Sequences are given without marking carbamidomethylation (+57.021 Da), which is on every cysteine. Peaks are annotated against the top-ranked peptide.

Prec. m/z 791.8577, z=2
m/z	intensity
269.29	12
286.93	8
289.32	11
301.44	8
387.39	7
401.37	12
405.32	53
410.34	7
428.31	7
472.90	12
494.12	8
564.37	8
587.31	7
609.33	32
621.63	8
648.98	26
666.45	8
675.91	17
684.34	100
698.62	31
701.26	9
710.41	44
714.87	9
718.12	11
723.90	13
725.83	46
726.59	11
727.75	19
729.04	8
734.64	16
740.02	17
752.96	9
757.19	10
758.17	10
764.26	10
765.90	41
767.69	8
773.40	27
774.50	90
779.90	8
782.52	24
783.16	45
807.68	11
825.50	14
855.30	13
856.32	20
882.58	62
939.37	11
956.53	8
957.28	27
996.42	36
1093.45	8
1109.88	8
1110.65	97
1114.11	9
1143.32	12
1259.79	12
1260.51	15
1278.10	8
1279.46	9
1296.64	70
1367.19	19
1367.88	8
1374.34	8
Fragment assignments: 269.29 = b3-H2O, 387.39 = y3-H2O, 405.32 = y3, 587.31 = b5, 609.33 = y5, 648.98 = y11++, 684.34 = y12++ or b6-NH3, 701.26 = b6, 710.41 = y6, 783.16 = precursor-H2O++, 825.50 = y7, 855.30 = b8-H2O, 856.32 = b8-NH3, 882.58 = y8, 956.53 = b9-H2O, 957.28 = b9-NH3, 996.42 = y9, 1093.45 = y10-NH3, 1110.65 = y10, 1260.51 = b12-NH3, 1296.64 = y11, 1367.88 = y12
Assignment: NTAWNNGDTGFVMR
Match confidence: firm, 99%
Modifications: none
Theoretical neutral mass: 1581.6994 Da
Intensity explained: 53%
Cleavages seen: 9 of 13
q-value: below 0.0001
Observed mass: 1581.701 Da
Order not shown by the fragments: N1-T2, G10-F11, V12-R14

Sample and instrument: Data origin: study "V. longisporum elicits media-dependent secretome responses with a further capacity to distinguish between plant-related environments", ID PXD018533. The biological source of the sample is Verticillium longisporum. Protein cleavage by trypsin. Spectra from LTQ Orbitrap Velos, fragmentation method CID. Fragment tolerance: 0.5 m/z.